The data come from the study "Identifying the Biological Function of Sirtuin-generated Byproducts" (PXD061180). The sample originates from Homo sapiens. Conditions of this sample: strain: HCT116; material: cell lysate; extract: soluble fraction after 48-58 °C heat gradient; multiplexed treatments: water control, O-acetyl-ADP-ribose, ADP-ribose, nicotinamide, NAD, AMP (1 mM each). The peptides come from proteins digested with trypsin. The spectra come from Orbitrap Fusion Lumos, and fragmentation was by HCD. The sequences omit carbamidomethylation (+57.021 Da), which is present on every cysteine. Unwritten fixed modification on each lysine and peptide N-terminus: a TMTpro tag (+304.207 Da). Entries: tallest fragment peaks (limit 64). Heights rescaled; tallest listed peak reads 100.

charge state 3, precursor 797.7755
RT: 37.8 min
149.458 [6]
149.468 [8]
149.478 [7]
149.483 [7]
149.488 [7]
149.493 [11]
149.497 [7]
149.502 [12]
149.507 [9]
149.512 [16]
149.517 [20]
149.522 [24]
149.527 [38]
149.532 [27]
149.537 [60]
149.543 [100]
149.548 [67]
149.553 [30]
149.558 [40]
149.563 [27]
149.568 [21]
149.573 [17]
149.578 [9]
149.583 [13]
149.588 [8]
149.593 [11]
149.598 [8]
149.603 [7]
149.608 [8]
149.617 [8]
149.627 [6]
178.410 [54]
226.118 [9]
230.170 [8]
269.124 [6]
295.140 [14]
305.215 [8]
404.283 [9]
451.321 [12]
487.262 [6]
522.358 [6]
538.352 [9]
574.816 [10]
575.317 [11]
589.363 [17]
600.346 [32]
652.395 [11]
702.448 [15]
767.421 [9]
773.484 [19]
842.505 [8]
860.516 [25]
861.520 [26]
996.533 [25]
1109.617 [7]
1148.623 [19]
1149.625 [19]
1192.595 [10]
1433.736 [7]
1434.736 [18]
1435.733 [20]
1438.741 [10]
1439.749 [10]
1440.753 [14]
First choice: NGILASPQSAPGNLDNSK, probability 0.99
PTMs: only the fixed ones; Formula: C90[13C]14H173N25[15N]4O34; Calculated mass: 2390.3051 Da; Precursor mass error: -0.2 ppm; Intensity explained: 19%; Bonds covered: 9 of 17; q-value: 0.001; Observed mass: 2390.305 Da; Stretches of unproven order: N1-I3, P7-A10, P11-L14
Fragment assignments:
149.458 [6] <n/a>
149.468 [8] <n/a>
149.478 [7] <n/a>
149.483 [7] <n/a>
149.488 [7] <n/a>
149.493 [11] <n/a>
149.497 [7] <n/a>
149.502 [12] <n/a>
149.507 [9] <n/a>
149.512 [16] <n/a>
149.517 [20] <n/a>
149.522 [24] <n/a>
149.527 [38] <n/a>
149.532 [27] <n/a>
149.537 [60] <n/a>
149.543 [100] <n/a>
149.548 [67] <n/a>
149.553 [30] <n/a>
149.558 [40] <n/a>
149.563 [27] <n/a>
149.568 [21] <n/a>
149.573 [17] <n/a>
149.578 [9] <n/a>
149.583 [13] <n/a>
149.588 [8] <n/a>
149.593 [11] <n/a>
149.598 [8] <n/a>
149.603 [7] <n/a>
149.608 [8] <n/a>
149.617 [8] <n/a>
149.627 [6] <n/a>
178.410 [54] <n/a>
226.118 [9] <n/a>
230.170 [8] <n/a>
269.124 [6] <n/a>
295.140 [14] <n/a>
305.215 [8] <tag ion>
404.283 [9] <n/a>
451.321 [12] <y1>
487.262 [6] <n/a>
522.358 [6] <n/a>
538.352 [9] <y2>
574.816 [10] <y8^2+>
575.317 [11] <y8^2+ M+1>
589.363 [17] <b3>
600.346 [32] <n/a>
652.395 [11] <y3>
702.448 [15] <b4>
767.421 [9] <y4>
773.484 [19] <b5>
842.505 [8] <b6-H2O>
860.516 [25] <b6>
861.520 [26] <b6 M+1>
996.533 [25] <n/a>
1109.617 [7] <n/a>
1148.623 [19] <y8>
1149.625 [19] <y8 M+1>
1192.595 [10] <n/a>
1433.736 [7] <n/a>
1434.736 [18] <n/a>
1435.733 [20] <n/a>
1438.741 [10] <n/a>
1439.749 [10] <n/a>
1440.753 [14] <n/a>